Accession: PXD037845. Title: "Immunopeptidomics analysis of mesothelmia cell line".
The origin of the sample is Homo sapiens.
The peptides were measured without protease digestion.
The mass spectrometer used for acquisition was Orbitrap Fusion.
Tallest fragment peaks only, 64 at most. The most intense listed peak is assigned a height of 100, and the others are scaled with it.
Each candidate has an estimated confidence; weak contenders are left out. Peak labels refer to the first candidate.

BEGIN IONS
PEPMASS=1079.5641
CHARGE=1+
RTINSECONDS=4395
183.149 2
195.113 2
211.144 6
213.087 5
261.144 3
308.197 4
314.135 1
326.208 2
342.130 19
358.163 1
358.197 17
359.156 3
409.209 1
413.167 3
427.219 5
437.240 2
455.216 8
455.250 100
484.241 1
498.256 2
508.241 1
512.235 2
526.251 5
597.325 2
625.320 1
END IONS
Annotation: y4 455.250; internal PDE 342.130; y3 358.197; internal PDEI 455.216; internal IP 211.144; internal PD 213.087; internal IPP 308.197; y2 261.144; internal IP-CO 183.149; b5 512.235; a6 597.325; internal PP 195.113; y4-H2O 437.240; b6 625.320; a5 484.241; internal DEI 358.163
Rank 1: AVPDEIPPLE, fairly confident
Theoretical neutral mass: 1078.5546 Da; Precursor error: +2.0 ppm; Explained intensity: 89%; Cleavages seen: 4 of 9; Order not shown by the fragments: A1-E5, L9-E10